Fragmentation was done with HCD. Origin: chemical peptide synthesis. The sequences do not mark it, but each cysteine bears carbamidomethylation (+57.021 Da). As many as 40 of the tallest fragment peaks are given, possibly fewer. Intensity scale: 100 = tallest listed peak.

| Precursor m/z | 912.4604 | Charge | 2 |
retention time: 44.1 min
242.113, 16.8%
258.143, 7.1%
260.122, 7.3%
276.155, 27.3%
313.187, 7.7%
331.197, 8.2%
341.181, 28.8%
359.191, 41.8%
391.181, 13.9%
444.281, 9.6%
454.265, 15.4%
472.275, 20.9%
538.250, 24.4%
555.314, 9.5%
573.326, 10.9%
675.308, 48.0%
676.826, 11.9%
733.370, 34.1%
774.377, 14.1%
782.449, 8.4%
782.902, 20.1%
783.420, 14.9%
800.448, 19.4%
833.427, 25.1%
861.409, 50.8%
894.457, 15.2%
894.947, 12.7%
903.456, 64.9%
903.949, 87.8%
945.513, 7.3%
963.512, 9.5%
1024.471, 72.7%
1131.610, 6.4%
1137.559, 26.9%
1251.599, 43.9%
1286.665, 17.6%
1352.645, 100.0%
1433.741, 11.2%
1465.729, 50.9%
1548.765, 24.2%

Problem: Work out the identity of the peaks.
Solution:
ion	m/z
y(2)	276.155
y(3)	391.181
y(4)	538.250
y(5)	675.308
y(6)	774.377
y(7)	861.409
y(8)	1024.471
y(9)	1137.559
y(10)	1251.599
y(11)	1352.645
y(11)²⁺	676.826
y(12)	1465.729
y(12)²⁺	733.370
y(13)²⁺	782.902
y(14)²⁺	833.427
b(3)	260.122
b(4)	359.191
b(5)	472.275
b(6)	573.326
b(8)	800.448
b(9)	963.512
b(12)	1286.665
b(13)	1433.741
b(14)	1548.765
y(2)-H2O	258.143
b(3)-H2O	242.113
b(4)-H2O	341.181
b(5)-H2O	454.265
b(6)-H2O	555.314
b(8)-NH3	783.420
b(11)-H2O	1131.610
a(4)	331.197
a(5)	444.281
parent-H2O²⁺	903.456
parent-NH3²⁺	903.949

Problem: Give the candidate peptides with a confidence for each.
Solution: GTTVITNLYSVHFDEK
Confidence: near certain

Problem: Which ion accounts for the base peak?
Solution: Ion: y(11). m/z: 1352.645. Corresponds to the last 11 residues (TNLYSVHFDEK), charge 1+.

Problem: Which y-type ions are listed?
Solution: y2, y3, y4, y5, y6, y7, y8, y9, y10, y11, y12, y13 and y14.

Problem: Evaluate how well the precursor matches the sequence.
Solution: Expected m/z 912.4623; deviation -2.1 ppm.

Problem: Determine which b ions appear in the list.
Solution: b3, b4, b5, b6, b8, b9, b12, b13 and b14.